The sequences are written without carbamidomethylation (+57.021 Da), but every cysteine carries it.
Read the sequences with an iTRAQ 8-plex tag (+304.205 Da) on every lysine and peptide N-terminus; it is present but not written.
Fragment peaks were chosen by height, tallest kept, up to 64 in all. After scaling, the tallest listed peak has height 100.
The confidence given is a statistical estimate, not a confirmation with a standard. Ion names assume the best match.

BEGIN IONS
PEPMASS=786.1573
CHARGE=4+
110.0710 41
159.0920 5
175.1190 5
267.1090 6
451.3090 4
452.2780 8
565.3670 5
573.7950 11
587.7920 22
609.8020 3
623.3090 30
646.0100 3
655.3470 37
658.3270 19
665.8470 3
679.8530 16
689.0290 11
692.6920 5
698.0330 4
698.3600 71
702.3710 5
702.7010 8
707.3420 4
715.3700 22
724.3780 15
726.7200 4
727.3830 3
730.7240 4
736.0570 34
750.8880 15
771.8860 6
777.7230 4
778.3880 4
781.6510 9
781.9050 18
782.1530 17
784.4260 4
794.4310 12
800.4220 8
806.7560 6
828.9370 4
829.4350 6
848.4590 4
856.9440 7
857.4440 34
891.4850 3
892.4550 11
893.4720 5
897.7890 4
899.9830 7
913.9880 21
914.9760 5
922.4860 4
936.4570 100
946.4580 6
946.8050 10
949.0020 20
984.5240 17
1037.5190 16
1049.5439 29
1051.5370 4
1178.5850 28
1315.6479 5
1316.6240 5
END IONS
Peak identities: 175.1190: y1+; 724.3780: y5+; 936.4570: y7+; 1049.5439: y8+; 1178.5850: y9+; 1315.6479: y10+; 658.3270: y10++; 771.8860: y13++; 856.9440: y15++; 892.4550: y16++; 949.0020: y17++; 984.5240: y18++; 702.3710: y19+++; 452.2780: b1+; 565.3670: b2+; 794.4310: b4+; 922.4860: b5+; 1037.5190: b6+; 587.7920: b7++; 623.3090: b8++; 679.8530: b9++; 715.3700: b10++; 750.8880: b11++; 800.4220: b12++; 828.9370: b13++; 857.4440: b14++; 913.9880: b15++; 655.3470: b16+++; 698.3600: b17+++; 736.0570: b18+++; 806.7560: b20+++; 707.3420: y5-NH3+; 781.6510: precursor-H2O++++; 781.9050: precursor-NH3++++; 267.1090: int(HE); 110.0710: H immonium; 159.0920: W immonium; 702.7010: y19+++ 13C; 782.1530: precursor-NH3++++ 13C; 829.4350: b13++ 13C
Sequence: FINDQDHALAAVGGIHELPDYTWVR (prob. 99%)
Chemical formula: C136[13C]7H213N38[15N]O41 | Share of listed intensity explained: 86% | Bond coverage: 19 of 24 | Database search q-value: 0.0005 | Neutral mass: 3140.600 Da | Order not shown by the fragments: N3-D4, P19-D20, Y21-V24

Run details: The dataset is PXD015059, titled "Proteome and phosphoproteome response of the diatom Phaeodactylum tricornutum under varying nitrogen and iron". Material from Phaeodactylum tricornutum was analysed. The sample: material: cells. The peptides result from digestion with trypsin. MS instrument: LTQ Orbitrap Velos.